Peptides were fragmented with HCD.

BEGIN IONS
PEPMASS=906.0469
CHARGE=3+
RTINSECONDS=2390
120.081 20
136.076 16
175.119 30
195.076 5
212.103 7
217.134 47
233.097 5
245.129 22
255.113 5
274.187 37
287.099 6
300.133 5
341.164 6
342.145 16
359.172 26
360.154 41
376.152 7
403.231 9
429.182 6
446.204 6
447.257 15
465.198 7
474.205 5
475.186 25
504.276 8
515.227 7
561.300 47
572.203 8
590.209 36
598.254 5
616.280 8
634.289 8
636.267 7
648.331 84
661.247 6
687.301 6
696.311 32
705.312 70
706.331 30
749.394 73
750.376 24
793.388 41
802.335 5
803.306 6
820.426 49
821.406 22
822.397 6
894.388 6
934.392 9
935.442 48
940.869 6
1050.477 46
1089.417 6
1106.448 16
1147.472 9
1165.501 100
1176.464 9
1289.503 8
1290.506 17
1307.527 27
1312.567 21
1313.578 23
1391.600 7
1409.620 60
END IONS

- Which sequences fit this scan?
  NPFSSTDANGDSNPFDDDATSGTEVR
Probability correct: 99%
Other candidates: none

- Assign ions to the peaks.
  175.119 y1, 274.187 y2, 403.231 y3, 504.276 y4, 561.300 y5, 648.331 y6, 820.426 y8, 935.442 y9, 1050.477 y10, 1165.501 y11, 1312.567 y12, 1409.620 y13, 705.312 y13^2, 212.103 b2, 359.172 b3, 446.204 b4, 634.289 b6, 934.392 b9, 1106.448 b11, 1307.527 b13, 1391.600 y13-H2O, 696.311 y13-H2O^2, 195.076 b2-NH3, 341.164 b3-H2O, 342.145 b3-NH3, 429.182 b4-NH3, 515.227 b5-H2O, 616.280 b6-H2O, 802.335 b8-H2O, 1089.417 b11-NH3, 1289.503 b13-H2O, 217.134 int. PF-CO, 245.129 int. PF, 287.099 int. NGD, 360.154 int. PFD, 475.186 int. PFDD, 590.209 int. PFDDD, 661.247 int. PFDDDA, 120.081 immonium F, 1313.578 y12 iso1